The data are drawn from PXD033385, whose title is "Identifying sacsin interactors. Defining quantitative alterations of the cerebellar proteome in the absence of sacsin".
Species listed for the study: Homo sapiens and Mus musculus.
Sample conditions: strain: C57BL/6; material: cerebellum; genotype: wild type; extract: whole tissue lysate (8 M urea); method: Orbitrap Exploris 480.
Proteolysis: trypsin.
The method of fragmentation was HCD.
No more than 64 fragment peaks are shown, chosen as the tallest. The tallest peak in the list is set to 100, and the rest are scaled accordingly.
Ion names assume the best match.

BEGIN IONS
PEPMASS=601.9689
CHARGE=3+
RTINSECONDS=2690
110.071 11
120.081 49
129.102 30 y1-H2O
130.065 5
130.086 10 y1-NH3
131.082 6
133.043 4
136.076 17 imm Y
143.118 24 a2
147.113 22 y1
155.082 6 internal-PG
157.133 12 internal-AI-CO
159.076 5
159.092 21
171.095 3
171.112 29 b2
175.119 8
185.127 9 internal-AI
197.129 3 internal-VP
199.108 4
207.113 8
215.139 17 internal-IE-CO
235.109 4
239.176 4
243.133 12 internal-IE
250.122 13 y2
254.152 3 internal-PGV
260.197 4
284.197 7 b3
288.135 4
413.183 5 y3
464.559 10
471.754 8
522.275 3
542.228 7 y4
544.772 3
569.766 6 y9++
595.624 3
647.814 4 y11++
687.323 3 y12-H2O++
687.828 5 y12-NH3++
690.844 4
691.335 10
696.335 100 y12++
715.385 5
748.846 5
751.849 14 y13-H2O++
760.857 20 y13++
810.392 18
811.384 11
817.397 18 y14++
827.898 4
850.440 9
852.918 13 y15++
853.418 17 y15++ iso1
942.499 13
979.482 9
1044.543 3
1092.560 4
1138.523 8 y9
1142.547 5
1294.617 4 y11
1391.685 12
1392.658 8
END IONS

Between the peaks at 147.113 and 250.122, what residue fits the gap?
The match is cysteine (C): gap 103.009, residue mass 103.009.

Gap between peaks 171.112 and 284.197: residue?
With a residue mass of 113.084, leucine or isoleucine (L/I) matches the gap of 113.085.

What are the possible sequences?
VAIEPGVPREVDEYCK [99%]

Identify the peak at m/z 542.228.
m/z: 542.228 | Ion: y4 | Description: the last 4 residues (EYCK), charge 1+

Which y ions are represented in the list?
y1, y2, y3, y4, y9, y11, y12, y13, y14 and y15.

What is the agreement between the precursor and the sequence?
The deviation from the calculated m/z of 601.9697 is -1.3 ppm.